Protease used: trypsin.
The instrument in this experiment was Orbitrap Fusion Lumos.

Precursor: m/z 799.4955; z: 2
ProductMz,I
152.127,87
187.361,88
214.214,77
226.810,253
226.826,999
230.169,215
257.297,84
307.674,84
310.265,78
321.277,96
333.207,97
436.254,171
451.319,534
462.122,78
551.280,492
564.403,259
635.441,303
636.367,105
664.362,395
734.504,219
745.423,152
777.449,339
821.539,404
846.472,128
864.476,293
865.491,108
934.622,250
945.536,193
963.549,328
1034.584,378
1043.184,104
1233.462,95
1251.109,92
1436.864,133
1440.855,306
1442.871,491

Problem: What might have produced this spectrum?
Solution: [+304.2071]-MDIISVALK[+304.2071] 99%

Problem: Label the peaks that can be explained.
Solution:
mz,ion
451.319,y1
564.403,y2
635.441,y3
734.504,y4
821.539,y5
934.622,y6
436.254,b1
551.280,b2
664.362,b3
777.449,b4
864.476,b5
963.549,b6
1034.584,b7
846.472,b5-H2O
945.536,b6-H2O
636.367,a3

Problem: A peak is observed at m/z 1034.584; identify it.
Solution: The ion at m/z 1034.584 is b7, corresponding to the first 7 residues (MDIISVA), charge 1+.

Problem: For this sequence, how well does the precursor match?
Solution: We calculate m/z 799.4958, so the error is -0.3 ppm.

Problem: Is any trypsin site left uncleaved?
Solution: No, none.